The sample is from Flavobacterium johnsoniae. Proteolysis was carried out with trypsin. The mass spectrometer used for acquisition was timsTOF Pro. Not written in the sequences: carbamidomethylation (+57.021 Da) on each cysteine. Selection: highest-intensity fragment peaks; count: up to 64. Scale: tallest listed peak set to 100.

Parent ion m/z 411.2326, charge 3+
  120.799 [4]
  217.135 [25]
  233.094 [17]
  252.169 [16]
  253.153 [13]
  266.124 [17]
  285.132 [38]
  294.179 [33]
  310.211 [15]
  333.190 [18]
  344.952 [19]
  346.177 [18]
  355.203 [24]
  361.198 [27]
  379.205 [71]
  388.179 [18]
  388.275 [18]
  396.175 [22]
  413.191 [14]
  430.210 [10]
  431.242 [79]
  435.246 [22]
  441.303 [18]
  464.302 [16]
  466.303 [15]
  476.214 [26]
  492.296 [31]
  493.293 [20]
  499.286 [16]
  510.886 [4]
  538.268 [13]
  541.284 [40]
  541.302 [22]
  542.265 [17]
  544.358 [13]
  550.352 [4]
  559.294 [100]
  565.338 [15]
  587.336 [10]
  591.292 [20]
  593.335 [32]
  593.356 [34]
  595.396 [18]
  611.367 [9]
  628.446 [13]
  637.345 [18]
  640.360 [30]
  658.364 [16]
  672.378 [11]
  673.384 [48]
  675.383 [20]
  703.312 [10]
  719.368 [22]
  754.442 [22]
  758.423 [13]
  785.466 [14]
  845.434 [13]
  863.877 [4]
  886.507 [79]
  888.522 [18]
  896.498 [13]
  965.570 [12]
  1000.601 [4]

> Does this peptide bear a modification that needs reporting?
No, none to report.

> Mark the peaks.
b2	233.094
y2	294.179
b3	346.177
internal IQH	379.205
internal QHF	413.191
y3	431.242
y7-NH3^2+	435.246
internal LTLI	441.303
y4-H2O	541.284
y4-NH3	542.265
y4	559.294
y5	672.378
b6	673.384
y6	785.466
y7	886.507

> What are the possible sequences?
  TMLTLIQHFK, 99%